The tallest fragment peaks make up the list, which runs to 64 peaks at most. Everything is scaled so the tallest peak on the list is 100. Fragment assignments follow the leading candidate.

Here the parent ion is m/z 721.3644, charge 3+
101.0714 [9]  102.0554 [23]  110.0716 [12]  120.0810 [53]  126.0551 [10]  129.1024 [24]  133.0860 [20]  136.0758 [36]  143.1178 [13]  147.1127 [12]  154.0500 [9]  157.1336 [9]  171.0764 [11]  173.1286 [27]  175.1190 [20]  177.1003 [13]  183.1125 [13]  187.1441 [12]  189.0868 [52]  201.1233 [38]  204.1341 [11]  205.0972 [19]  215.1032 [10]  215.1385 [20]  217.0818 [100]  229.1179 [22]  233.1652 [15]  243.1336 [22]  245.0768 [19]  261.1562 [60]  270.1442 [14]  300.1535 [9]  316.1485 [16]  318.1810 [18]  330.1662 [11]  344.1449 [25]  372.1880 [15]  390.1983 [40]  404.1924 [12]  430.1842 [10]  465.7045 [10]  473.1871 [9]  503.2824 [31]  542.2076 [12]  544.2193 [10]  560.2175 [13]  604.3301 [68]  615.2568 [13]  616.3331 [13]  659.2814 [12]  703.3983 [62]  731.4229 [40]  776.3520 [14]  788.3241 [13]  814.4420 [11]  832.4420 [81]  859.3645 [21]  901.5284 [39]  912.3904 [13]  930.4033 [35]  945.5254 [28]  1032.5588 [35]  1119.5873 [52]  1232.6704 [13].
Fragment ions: 102.0554 [imm E]; 129.1024 [y1-H2O]; 147.1127 [y1]; 173.1286 [int(LS-CO)]; 183.1125 [int(LS-H2O)]; 187.1441 [int(TL-CO)]; 189.0868 [a2]; 201.1233 [int(LS)]; 204.1341 [y2]; 215.1032 [int(VD)]; 215.1385 [int(TL)]; 217.0818 [b2]; 229.1179 [int(EV)]; 243.1336 [int(LE)]; 245.0768 [int(DE)]; 261.1562 [y3]; 300.1535 [int(VEA)]; 316.1485 [b3]; 330.1662 [int(SLE)]; 344.1449 [int(EVD)]; 372.1880 [y4-H2O]; 390.1983 [y4]; 473.1871 [int(EVDE)]; 503.2824 [y5]; 542.2076 [b5-H2O]; 560.2175 [b5]; 604.3301 [y6]; 659.2814 [b6]; 703.3983 [y7]; 788.3241 [b7]; 832.4420 [y8]; 859.3645 [b8]; 912.3904 [b9-H2O]; 930.4033 [b9]; 945.5254 [y9]; 1032.5588 [y10]; 1119.5873 [y11]; 1232.6704 [y12]
Candidate: SEVDEVEAALSSLEVTLEGGK [99%]
Modified residues: none
Mass error: +3.5 ppm
Explained intensity: 70%
Bonds covered: 18 of 20
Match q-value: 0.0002
Source protein: Fermitin family homolog 1 (Fermt1, P59113)
Protein positions: 338-358
Taxon: Mus musculus

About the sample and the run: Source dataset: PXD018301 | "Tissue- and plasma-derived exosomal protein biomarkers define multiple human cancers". The study covers Homo sapiens and Mus musculus. Recorded for this sample: strain: 4T1 (breast cancer cell line); material: exosomes from cell culture supernatant; extract: sequential ultracentrifugation, tryptic digest. Protease for the digest: trypsin. Fragmentation type: HCD.